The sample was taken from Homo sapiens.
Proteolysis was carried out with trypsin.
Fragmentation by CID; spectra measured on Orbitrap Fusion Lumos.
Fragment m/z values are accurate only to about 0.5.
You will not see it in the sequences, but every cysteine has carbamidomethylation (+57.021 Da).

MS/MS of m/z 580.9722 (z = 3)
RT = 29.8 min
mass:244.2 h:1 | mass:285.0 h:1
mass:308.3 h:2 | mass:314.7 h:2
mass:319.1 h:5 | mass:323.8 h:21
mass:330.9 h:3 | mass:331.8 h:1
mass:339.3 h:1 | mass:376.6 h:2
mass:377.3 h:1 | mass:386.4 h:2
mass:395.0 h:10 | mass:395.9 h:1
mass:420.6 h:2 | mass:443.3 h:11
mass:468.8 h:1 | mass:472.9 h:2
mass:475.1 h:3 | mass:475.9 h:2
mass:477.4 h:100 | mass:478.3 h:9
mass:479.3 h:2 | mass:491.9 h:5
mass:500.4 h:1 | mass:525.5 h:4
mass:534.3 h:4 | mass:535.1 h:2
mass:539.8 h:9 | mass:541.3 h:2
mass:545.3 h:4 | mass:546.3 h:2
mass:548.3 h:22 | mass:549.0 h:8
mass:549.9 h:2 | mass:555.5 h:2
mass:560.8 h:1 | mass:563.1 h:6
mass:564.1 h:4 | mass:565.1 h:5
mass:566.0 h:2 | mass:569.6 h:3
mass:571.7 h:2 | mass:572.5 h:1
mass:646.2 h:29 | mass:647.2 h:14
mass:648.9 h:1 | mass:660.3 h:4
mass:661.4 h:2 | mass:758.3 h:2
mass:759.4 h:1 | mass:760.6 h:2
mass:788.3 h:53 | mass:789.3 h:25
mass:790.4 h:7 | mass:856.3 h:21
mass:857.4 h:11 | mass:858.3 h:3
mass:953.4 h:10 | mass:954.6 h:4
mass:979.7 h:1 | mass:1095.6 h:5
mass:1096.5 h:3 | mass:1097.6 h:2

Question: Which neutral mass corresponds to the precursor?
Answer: The m/z less the proton mass (1.00728), all multiplied by 3, is 1739.895 Da.

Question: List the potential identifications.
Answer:
1) RAFGLDQPPLPETSGR (0.99)

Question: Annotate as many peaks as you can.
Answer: 477.4 = y9++, 788.3 = b7, 646.2 = y6, 789.3 = b7 M+1, 548.3 = b10++, 856.3 = y8, 323.8 = y6++, 647.2 = y6 M+1, 857.4 = y8 M+1, 443.3 = b8++, 395.0 = b7++, 953.4 = y9, 549.0 = y5, 1095.6 = b10, 491.9 = b9++, 319.1 = y3, 545.3 = b5, 954.6 = y9 M+1, 660.3 = b6, 1096.5 = b10 M+1, 549.9 = y5 M+1, 541.3 = y10++, 661.4 = b6 M+1

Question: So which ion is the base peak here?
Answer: The ion y9++ gives the peak at m/z 477.4; it corresponds to the last 9 residues (PPLPETSGR), charge 2+.

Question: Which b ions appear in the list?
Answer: b5, b6, b7, b8, b9 and b10.

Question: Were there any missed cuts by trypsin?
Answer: 1, C-terminal to R1.